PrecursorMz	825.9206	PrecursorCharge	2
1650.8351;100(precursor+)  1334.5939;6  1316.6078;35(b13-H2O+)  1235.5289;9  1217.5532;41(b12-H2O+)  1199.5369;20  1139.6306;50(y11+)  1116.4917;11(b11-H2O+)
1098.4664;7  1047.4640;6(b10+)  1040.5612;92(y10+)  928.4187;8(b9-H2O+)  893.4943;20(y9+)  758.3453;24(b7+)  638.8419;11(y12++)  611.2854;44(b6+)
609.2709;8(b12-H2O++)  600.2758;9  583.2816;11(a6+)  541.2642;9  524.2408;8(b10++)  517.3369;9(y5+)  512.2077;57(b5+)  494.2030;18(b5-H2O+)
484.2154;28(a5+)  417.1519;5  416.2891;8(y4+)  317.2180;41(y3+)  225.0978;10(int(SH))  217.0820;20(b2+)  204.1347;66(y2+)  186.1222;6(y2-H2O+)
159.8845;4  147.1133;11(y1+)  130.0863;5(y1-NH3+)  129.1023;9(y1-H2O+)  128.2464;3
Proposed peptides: {"SEASHVFSTTSTVIGK": 0.99}
Monoisotopic mass: 1649.8261 Da
Mass error: +0.4 ppm
Bonds covered: 11 of 15
Measured neutral mass: 1649.827 Da
Stretches of unproven order: S1-E2, A3-S4, S8-T10

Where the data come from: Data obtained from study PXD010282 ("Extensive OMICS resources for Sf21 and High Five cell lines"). Species listed for the study: Spodoptera frugiperda and Trichoplusia ni. The peptides result from digestion with trypsin. Note that fragments of known charge are reported as if singly charged.